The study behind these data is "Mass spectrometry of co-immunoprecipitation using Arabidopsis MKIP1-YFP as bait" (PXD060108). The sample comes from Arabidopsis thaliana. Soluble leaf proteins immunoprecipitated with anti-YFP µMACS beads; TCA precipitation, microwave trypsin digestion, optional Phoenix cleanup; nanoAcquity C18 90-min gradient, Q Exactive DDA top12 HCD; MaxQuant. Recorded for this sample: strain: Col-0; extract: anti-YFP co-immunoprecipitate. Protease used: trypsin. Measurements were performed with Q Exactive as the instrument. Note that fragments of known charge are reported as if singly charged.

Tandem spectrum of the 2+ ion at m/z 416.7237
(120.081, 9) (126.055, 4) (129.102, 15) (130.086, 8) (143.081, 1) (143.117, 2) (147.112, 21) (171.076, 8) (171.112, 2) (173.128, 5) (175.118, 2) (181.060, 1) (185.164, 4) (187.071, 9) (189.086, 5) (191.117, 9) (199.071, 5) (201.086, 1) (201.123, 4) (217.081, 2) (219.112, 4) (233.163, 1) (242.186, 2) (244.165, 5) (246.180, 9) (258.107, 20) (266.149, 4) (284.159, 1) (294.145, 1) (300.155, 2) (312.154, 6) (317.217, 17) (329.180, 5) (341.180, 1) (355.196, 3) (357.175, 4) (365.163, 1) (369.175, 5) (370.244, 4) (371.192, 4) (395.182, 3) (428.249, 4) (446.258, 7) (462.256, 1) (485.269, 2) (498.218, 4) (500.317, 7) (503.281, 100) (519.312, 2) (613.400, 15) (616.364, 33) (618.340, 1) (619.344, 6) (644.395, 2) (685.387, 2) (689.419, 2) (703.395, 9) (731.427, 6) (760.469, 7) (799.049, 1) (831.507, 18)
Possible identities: {"ESLGEAVK": 0.99}
Formula: C35H61N9O14 | Calculated monoisotopic mass: 831.4338 Da | Mass error: -1.1 ppm | Matched intensity: 68% | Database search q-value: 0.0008 | Taxon: Arabidopsis thaliana
What each peak is: 129.102: y1-H2O, 130.086: y1-NH3, 143.117: internal LG-CO, 147.112: y1, 171.112: internal LG, 173.128: internal SL-CO, 187.071: internal GE, 189.086: a2, 199.071: b2-H2O, 201.086: internal EA, 201.123: internal SL, 217.081: b2, 246.180: y2, 258.107: internal GEA, 300.155: internal LGE, 312.154: b3-H2O, 317.217: y3, 357.175: internal GEAV, 369.175: b4-H2O, 371.192: internal LGEA, 428.249: y4-H2O, 446.258: y4, 485.269: y5-H2O, 498.218: b5-H2O, 503.281: y5, 616.364: y6, 685.387: y7-H2O, 703.395: y7